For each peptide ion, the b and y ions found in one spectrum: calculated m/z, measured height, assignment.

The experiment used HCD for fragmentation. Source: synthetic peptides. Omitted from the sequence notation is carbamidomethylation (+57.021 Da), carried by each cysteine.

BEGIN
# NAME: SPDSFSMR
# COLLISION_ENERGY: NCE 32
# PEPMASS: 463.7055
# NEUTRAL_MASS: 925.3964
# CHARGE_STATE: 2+
#M/Z	Abund	annotation
742.32	1000	y6
627.29	667	y5
420.19	491	y7(2+)
185.09	268	b2
175.12	238	y1
393.19	221	y3
540.26	215	y4
300.12	156	b3
839.37	68	y7
306.16	33	y2
387.15	24	b4
752.29	14	b7
END

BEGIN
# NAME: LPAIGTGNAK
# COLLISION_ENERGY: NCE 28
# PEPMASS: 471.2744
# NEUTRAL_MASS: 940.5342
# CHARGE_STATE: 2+
#M/Z	Abund	annotation
414.73	1000	y9(2+)
731.40	418	y8
547.28	375	y6
660.37	298	y7
282.18	160	b3
828.46	157	y9
211.14	107	b2
490.26	37	y5
395.27	26	b4
389.21	25	y4
147.11	19	y1
218.15	10	y2
332.19	8	y3
330.69	7	y7(2+)
795.44	6	b9
724.40	4	b8
452.29	3	b5
366.21	2	y8(2+)
553.33	2	b6
END

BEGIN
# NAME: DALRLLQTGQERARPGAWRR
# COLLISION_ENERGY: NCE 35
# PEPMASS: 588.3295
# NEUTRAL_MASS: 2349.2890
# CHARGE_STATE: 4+
#M/Z	Abund	annotation
588.33	1000	b16(3+)
588.34	1000	y4
175.12	107	y1
569.32	53	b15(3+)
726.07	49	b19(3+)
536.97	28	b14(3+)
632.35	23	y16(3+)
682.42	20	b6
594.66	18	y15(3+)
720.39	15	y12(2+)
187.07	15	b2
456.26	14	b4
371.71	13	y6(2+)
375.89	11	y9(3+)
556.96	10	y14(3+)
742.41	7	y6
810.48	6	b7
691.38	5	b12(2+)
485.28	5	y8(2+)
563.33	5	y9(2+)
300.16	4	b3
405.75	4	b7(2+)
514.28	3	y13(3+)
684.39	3	y17(3+)
612.01	3	b17(3+)
480.60	3	y12(3+)
613.33	2	b11(2+)
804.95	2	b14(2+)
645.36	2	y5
285.17	2	b5(2+)
517.30	2	y3
341.72	2	b6(2+)
461.59	2	y11(3+)
228.63	1	b4(2+)
END

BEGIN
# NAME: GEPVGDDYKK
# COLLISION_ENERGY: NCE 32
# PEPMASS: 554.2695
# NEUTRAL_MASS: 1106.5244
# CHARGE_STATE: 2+
#M/Z	Abund	annotation
461.24	1000	y8(2+)
725.35	338	y6
921.47	288	y8
824.41	163	y7
187.07	122	b2
147.11	102	y1
438.27	50	y3
284.12	49	b3
275.21	44	y2
553.30	34	y4
412.71	27	y7(2+)
END

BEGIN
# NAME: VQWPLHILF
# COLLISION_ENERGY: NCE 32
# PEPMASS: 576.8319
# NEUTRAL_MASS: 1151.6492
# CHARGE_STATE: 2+
#M/Z	Abund	annotation
228.13	1000	b2
925.53	777	y7
739.45	335	y6
166.09	258	y1
529.31	175	y4
279.17	142	y2
761.41	126	b6
381.21	102	b6(2+)
414.21	82	b3
874.49	61	b7
642.40	40	y5
370.23	32	y6(2+)
END

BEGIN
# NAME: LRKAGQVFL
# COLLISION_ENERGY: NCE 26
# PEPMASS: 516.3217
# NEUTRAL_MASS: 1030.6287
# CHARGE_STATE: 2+
#M/Z	Abund	annotation
450.77	1000	b8(2+)
279.17	551	y2
377.24	491	b7(2+)
753.47	385	b7
459.78	198	y8(2+)
654.40	134	b6
270.19	42	b2
469.32	40	b4
132.10	38	y1
900.54	38	b8
398.29	32	b3
378.24	27	y3
327.71	24	b6(2+)
526.35	23	b5
762.45	16	y7
918.55	11	y8
263.68	3	b5(2+)
563.32	3	y5
506.30	3	y4
END

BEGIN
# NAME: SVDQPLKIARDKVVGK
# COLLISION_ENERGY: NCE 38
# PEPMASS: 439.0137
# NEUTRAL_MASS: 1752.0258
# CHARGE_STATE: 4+
#M/Z	Abund	annotation
204.13	1000	y2
147.11	633	y1
662.43	582	y12(2+)
303.20	508	y3
557.36	427	y10(2+)
187.11	412	b2
613.90	230	y11(2+)
493.31	219	y9(2+)
441.95	216	y12(3+)
985.62	211	y9
1113.71	140	y10
872.53	116	y8
517.31	99	b14(3+)
402.27	93	y4
436.77	84	y8(2+)
1226.79	43	y11
645.39	38	y6
302.13	34	b3
801.49	30	y7
783.97	27	y14(2+)
430.19	13	b4
371.91	10	y10(3+)
END

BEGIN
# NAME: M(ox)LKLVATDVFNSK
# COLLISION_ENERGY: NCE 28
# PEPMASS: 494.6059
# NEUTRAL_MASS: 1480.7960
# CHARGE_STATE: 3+
#M/Z	Abund	annotation
495.26	1000	y4
709.35	688	y6
594.32	570	y5
601.37	360	b5
672.41	338	b6
810.40	336	y7
888.49	252	b8
348.19	197	y3
502.31	196	b4
234.14	136	y2
881.44	112	y8
444.75	99	b8(2+)
405.70	94	y7(2+)
147.11	62	y1
389.22	61	b3
297.67	51	y5(2+)
773.46	49	b7
387.23	45	b7(2+)
261.13	44	b2
336.71	38	b6(2+)
611.35	28	y11(2+)
301.19	25	b5(2+)
248.13	11	y4(2+)
987.55	9	b9
END

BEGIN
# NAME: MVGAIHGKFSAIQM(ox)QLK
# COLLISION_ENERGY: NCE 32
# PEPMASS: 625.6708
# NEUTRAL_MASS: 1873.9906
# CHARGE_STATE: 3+
#M/Z	Abund	annotation
822.95	1000	y15(2+)
702.38	518	y12(2+)
231.12	363	b2
872.48	297	y16(2+)
147.11	258	y1
663.35	242	y5
288.14	228	b3
1081.57	183	y9
535.29	180	y4
776.43	168	y6
1266.69	154	y11
934.50	153	y8
758.92	150	y13(2+)
359.17	146	b4
260.20	111	y2
794.43	100	b8
794.44	100	y14(2+)
847.47	97	y7
633.85	97	y11(2+)
609.32	71	b6
388.26	66	y3
1209.67	46	y10
808.41	45	b15(2+)
744.38	43	b14(2+)
550.29	40	b11(2+)
605.34	38	y10(2+)
388.72	38	y6(2+)
606.83	32	b12(2+)
666.34	32	b7
1099.57	28	b11
1403.75	28	y12
864.95	19	b16(2+)
941.50	18	b9
332.18	14	y5(2+)
END

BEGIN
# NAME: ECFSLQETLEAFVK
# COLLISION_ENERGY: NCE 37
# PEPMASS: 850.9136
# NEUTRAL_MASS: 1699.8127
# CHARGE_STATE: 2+
#M/Z	Abund	annotation
290.08	1000	b2
464.29	697	y4
393.25	481	y3
246.18	389	y2
147.11	378	y1
593.33	356	y5
807.46	336	y7
936.50	311	y8
1064.56	273	y9
706.41	218	y6
1264.68	168	y11
1177.65	140	y10
437.15	106	b3
637.27	60	b5
1411.75	59	y12
524.18	33	b4
END

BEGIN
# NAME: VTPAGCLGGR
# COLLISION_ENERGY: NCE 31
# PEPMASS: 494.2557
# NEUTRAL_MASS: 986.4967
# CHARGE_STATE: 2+
#M/Z	Abund	annotation
394.20	1000	y8(2+)
787.39	413	y8
619.30	277	y6
690.34	224	y7
201.12	95	b2
444.72	53	y9(2+)
402.25	38	y4
289.16	31	y3
562.28	25	y5
888.44	7	y9
175.12	3	y1
345.67	3	y7(2+)
232.14	3	y2
END